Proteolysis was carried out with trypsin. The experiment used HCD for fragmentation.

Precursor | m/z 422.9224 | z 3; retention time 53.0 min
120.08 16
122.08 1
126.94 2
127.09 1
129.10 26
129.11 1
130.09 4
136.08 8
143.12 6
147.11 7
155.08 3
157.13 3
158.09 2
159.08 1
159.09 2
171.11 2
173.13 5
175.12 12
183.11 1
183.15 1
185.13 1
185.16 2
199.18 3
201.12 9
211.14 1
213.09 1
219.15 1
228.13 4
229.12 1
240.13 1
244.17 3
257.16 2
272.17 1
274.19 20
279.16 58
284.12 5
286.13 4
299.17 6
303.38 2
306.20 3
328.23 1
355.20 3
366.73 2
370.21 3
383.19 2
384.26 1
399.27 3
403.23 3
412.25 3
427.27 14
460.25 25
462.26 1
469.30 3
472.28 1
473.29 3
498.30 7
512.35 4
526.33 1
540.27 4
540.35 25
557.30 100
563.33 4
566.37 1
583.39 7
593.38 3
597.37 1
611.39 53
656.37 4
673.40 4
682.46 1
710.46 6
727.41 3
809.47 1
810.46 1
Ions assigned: y(1) +R at 175.12, y(2) +V at 274.19, y(3) +E at 403.23, y(4) +G at 460.25, y(5) +P at 557.30, y(5)++ at 279.16, y(6) +V at 656.37, y(7) +A at 727.41, b(5) at 427.27, b(6) +I at 540.35, b(7) +A at 611.39, b(7)++ at 306.20, b(8) +V at 710.46, y(1)-NH3 at 158.09, y(2)-NH3 at 257.16, y(5)-NH3 at 540.27, b(7)-H2O at 593.38, a(5) at 399.27, a(6) at 512.35, a(7) at 583.39, a(8) at 682.46, int. PG-CO at 127.09, int. GL-CO at 143.12, int. PG at 155.08, int. LA-CO at 157.13, int. GL at 171.11, int. LA at 185.13, int. EV-CO at 201.12, int. GGL at 228.13, int. EV at 229.12, int. PGE at 284.12, int. GGLA at 299.17, int. VPGE at 383.19, immonium R at 129.11
Sequences that fit: {"KGGLAIAVPGEVR": "firm"}
Molecular formula: C56H99N17O16; Theoretical neutral mass: 1265.7456 Da; Bonds covered: 8 of 12; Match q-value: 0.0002